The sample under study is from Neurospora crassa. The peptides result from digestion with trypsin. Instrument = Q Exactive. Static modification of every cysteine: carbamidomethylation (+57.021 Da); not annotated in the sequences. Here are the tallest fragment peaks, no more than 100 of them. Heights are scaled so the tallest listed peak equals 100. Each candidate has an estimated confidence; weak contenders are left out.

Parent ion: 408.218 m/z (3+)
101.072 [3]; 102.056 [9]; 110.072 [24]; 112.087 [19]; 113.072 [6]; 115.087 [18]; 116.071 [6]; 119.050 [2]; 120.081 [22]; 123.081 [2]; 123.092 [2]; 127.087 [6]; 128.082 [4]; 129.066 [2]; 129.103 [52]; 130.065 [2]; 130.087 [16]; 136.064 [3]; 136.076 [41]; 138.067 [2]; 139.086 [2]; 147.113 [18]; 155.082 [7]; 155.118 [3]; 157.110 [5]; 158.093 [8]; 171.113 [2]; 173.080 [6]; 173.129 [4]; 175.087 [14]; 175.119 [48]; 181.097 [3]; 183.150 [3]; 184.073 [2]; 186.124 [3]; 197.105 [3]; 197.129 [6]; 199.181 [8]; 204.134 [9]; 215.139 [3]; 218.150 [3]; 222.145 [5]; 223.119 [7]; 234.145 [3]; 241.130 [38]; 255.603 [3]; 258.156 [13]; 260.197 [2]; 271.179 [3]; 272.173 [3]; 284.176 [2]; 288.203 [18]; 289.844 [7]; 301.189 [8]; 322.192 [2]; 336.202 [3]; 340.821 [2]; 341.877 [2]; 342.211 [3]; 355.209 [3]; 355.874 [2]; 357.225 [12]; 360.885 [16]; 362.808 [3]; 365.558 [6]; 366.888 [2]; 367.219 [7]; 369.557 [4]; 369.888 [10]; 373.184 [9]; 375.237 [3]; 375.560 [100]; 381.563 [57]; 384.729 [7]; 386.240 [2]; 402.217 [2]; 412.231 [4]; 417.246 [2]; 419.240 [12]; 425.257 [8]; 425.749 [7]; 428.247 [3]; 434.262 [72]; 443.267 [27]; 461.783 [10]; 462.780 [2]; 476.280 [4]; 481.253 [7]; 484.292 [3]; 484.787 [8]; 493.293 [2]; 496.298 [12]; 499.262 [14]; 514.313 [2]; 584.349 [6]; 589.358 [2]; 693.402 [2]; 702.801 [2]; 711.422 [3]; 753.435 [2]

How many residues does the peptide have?
Number of residues: 10.

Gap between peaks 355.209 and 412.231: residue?
The residue mass of glycine (G) is 57.021, which matches the gap of 57.022.

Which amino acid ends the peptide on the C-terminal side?
R, that is, arginine.

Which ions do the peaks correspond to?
{"175.119": "y1 +R", "288.203": "y2 +L", "258.156": "b2 +TR", "355.209": "b3 +P", "412.231": "b4 +G", "499.262": "b5 +S", "384.729": "b7++ +IR", "157.110": "y1-H2O", "158.093": "y1-NH3", "271.179": "y2-NH3", "357.225": "y3-H3PO4", "434.262": "y8-H3PO4++", "241.130": "b2-NH3", "481.253": "b5-H2O", "419.240": "b8-H3PO4++", "375.560": "precursor-H3PO4+++", "402.217": "precursor-H2O+++", "112.087": "imm. R-NH3"}

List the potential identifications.
1) TRPGSIRS(ph)LR [very high, 98%]